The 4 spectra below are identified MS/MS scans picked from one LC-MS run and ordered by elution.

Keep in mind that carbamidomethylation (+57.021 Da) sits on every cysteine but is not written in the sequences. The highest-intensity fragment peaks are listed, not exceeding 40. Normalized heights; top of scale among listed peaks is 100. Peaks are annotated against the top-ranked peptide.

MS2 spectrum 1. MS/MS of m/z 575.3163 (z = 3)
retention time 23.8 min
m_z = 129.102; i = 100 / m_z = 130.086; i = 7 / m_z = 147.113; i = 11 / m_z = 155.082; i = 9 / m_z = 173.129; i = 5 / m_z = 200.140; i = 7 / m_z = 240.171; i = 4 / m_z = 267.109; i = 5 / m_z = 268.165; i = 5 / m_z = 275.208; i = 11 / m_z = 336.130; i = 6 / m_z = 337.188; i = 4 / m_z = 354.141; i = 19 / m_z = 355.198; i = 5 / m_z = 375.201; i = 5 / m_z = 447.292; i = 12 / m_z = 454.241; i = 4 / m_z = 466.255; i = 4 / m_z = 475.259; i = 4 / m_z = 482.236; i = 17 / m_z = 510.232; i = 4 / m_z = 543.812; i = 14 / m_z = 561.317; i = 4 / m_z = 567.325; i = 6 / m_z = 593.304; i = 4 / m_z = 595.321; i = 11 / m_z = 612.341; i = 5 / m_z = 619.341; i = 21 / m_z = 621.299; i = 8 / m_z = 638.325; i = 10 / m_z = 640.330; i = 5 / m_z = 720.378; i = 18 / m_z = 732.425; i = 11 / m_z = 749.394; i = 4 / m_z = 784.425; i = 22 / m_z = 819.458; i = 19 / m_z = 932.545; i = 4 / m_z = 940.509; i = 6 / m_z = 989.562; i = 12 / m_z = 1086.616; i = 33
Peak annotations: y1 +K (147.113), y2 +K (275.208), y4 +TA (447.292), y6 +GD (619.341), y7 +I (732.425), y8 +S (819.458), y9 +L (932.545), y10 +G (989.562), y11 +P (1086.616), y11++ (543.812), y12++ +H (612.341), y14++ +SE (720.378), y15++ +K (784.425), b5 (638.325), y1-NH3 (130.086), b2-NH3 (268.165), b3-NH3 (355.198), b5-NH3 (621.299), a1 (129.102), int. PG (155.082), int. AK (200.140), int. EH (267.109), int. SEH-H2O (336.130), int. SEH (354.141), int. KSEH (482.236)
Best hit: [+43.0058]-IKSEHPGLSIGDTAKK (prob. 0.99)
PTMs: carbamylation on the N-terminus
Calculated monoisotopic mass: 1722.9264 Da
Explained intensity: 84%
From protein: High mobility group protein B2 (HMGB2, P26583)
Protein's organism: Homo sapiens

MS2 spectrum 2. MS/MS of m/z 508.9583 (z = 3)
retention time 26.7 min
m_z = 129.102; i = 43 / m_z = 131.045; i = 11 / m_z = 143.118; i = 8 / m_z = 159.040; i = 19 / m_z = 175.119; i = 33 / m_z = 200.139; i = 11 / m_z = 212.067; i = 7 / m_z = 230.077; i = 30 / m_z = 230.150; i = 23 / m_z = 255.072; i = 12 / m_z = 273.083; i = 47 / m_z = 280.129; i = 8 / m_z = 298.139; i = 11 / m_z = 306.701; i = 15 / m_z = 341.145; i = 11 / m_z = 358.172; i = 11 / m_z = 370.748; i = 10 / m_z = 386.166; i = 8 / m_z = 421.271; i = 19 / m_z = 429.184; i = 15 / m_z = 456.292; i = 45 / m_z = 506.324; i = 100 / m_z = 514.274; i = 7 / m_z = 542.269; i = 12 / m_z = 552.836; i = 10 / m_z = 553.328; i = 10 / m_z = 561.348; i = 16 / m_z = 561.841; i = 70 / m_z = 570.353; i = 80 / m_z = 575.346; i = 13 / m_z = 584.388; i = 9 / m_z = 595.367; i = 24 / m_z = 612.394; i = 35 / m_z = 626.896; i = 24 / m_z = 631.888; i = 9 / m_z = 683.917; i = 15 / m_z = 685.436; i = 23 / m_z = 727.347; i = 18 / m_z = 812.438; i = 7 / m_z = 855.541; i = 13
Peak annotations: y1 +R (175.119), y5 (612.394), y5++ (306.701), y6++ +K (370.748), y7++ +T (421.271), y9++ +GI (506.324), y10++ +Q (570.353), y11++ +I (626.896), y12++ +N (683.917), b1 +[+43.0058]-D (159.040), b2 +N (273.083), b3 +I (386.166), y5-NH3 (595.367), y10-H2O++ (561.348), y10-NH3++ (561.841), b2-H2O (255.072), a1 (131.045), a3 (358.172), int. TK (230.150)
Best hit: [+43.0058]-DNIQGITKPAIRR (prob. 0.99)
PTMs: carbamylation on the N-terminus
Calculated monoisotopic mass: 1523.8532 Da
Explained intensity: 64%
From protein: Histone H4 (H4C1, P62805)
Protein's organism: Homo sapiens

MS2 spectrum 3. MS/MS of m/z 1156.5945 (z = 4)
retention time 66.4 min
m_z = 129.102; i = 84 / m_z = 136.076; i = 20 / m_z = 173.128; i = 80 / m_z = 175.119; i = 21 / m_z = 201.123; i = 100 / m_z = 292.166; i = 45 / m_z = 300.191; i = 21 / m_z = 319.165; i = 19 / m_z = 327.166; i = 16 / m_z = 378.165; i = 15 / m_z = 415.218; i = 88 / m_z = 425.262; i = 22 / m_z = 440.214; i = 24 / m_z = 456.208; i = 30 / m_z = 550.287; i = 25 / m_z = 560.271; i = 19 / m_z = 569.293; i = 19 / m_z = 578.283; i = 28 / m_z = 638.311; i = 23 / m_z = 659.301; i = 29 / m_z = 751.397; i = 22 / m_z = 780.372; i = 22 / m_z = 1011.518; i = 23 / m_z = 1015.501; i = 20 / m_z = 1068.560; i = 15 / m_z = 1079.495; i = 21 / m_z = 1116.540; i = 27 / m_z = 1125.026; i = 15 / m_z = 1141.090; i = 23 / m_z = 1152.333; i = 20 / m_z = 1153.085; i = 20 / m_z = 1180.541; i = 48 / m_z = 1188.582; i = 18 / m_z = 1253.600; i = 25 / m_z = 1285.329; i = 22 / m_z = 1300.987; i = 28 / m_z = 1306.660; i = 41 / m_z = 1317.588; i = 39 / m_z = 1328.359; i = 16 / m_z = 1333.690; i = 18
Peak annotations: y1 +R (175.119), y3 +HI (425.262), y8 (1079.495), y9 +T (1180.541), y10++ +H (659.301), y12++ +NK (780.372), y19++ (1188.582), y32+++ (1306.660), b2 +SI (201.123), b3 +V (300.191), b4 +D (415.218), b5 +Y (578.283), b17++ (1011.518), y9-CH4SO (1116.540), y10-CH4SO (1253.600), y16-H2O++ (1015.501), b5-H2O (560.271), a2 (173.128), a5 (550.287), p-NH3++++ (1152.333), int. YK (292.166), int. VDY (378.165), int. PNLD (440.214), imm(Y) (136.076)
Best hit: SIVDYKPNLDLLEQQHQLIQEALIFDNKHTNYTM[+15.9949]EHIR (prob. 0.90)
PTMs: oxidation on M34
Calculated monoisotopic mass: 4622.3228 Da
Explained intensity: 66%
From protein: Alpha-actinin-4 (ACTN4, O43707)
Protein's organism: Homo sapiens

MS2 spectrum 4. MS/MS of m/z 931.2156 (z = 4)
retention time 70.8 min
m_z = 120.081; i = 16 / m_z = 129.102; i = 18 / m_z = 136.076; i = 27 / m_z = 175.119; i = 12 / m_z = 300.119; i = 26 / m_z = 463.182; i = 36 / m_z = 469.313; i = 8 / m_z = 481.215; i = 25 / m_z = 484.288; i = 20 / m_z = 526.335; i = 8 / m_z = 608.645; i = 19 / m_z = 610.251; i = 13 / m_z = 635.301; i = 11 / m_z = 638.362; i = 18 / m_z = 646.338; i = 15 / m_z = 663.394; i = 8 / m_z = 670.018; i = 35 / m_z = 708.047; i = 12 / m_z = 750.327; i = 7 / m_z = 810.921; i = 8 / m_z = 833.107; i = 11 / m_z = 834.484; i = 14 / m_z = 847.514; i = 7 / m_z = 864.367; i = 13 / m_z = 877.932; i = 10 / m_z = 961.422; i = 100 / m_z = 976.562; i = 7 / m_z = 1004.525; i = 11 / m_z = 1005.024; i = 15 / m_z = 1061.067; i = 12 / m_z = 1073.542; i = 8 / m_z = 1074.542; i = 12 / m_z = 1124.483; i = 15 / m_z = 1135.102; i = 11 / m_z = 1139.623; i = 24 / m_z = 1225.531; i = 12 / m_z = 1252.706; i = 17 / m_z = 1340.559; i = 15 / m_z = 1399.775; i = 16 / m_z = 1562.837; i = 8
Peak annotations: y1 +R (175.119), y5 (635.301), y6 +D (750.327), y7 +N (864.367), y8 +P (961.422), y8++ (481.215), y9 +Y (1124.483), y10 +T (1225.531), y11 +D (1340.559), b4 (484.288), b6 +PG (638.362), b8 +PV (834.484), b17+++ (608.645), b18+++ +L (646.338), b19++ +A (1004.525), b19+++ (670.018), b20++ +I (1061.067), imm(F) (120.081), imm(Y) (136.076), b19++ 13C (1005.024)
Best hit: DRLVPGPVFGSKDNFHGLAIFLDTYPNDETTER at M+1 (prob. 0.90)
PTMs: none
Calculated monoisotopic mass: 3719.8220 Da
Explained intensity: 60%
From protein: Vesicular integral-membrane protein VIP36 (LMAN2, Q12907)
Protein's organism: Homo sapiens

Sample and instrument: The sample analysed here came from Homo sapiens. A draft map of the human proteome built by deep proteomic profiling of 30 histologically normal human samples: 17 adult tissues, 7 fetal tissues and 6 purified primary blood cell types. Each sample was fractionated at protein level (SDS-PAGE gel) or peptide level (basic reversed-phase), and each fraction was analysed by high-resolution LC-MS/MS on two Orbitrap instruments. Recorded for this sample: clinical group: histologically normal; time: adult; material: natural killer cells; extract: basic reversed-phase peptide fractionation; method: basic reversed-phase fractionation, LTQ Orbitrap Elite; fraction: 27. The proteins underwent trypsin digestion. The experiment used HCD for fragmentation.